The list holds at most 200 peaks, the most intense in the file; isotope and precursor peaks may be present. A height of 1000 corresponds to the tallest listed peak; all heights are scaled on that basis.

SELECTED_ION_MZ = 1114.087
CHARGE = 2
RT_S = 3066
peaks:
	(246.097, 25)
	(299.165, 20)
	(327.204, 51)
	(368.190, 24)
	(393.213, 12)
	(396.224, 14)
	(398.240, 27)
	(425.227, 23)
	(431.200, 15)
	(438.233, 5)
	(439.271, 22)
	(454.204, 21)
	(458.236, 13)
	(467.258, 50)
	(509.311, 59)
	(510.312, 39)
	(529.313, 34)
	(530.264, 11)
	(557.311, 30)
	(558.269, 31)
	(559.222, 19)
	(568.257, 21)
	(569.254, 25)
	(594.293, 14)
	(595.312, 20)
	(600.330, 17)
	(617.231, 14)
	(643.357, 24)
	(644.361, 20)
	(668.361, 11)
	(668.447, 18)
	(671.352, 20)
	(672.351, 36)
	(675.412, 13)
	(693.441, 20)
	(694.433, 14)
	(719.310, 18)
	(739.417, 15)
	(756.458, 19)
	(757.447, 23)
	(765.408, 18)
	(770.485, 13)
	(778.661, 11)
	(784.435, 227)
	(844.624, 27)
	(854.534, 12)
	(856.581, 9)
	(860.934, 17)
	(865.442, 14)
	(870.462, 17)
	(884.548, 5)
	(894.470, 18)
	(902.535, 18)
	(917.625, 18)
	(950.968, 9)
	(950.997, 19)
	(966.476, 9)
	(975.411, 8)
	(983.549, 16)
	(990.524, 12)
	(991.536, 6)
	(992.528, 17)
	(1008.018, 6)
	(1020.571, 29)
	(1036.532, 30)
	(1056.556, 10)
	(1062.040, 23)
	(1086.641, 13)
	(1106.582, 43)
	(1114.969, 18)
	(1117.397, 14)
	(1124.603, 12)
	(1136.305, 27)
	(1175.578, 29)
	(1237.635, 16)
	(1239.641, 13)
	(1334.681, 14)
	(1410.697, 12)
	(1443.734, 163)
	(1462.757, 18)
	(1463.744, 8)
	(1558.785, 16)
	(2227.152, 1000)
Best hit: VGGLAC(+57.02)ILPGNANPGAGLDAYVK
P(correct): 90%
Molecular formula: C98H159N27O30S
Monoisotopic mass: 2226.1467 Da
Intensity explained: 60%
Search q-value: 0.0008
Protein's organism: Caulobacter vibrioides
Precursor neutral mass: 2226.159 Da
Order not fixed by the main ion series: V1-L4, P9-N13, G15-A16, G17-L18, D19-K23
Peak labels: {"327.204": "b4", "396.224": "int PGAGL", "398.240": "b5", "454.204": "int PGNAN", "558.269": "b6", "595.312": "y5", "643.357": "a7", "644.361": "a7 isotope", "671.352": "b7", "765.408": "y7", "784.435": "b8", "950.997": "y19++", "990.524": "y10", "991.536": "y10 isotope", "1106.582": "b12-NH3", "1237.635": "b13", "1334.681": "b14", "1443.734": "y15", "1462.757": "b16", "2227.152": "prec"}

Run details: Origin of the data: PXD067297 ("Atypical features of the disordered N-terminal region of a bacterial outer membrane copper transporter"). organism=Caulobacter vibrioides NA1000. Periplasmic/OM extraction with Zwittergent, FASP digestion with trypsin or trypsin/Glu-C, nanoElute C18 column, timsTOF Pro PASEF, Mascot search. Recorded for this sample: strain: NA1000; medium: PYE. Digestion enzyme: trypsin. Acquisition instrument: timsTOF Pro.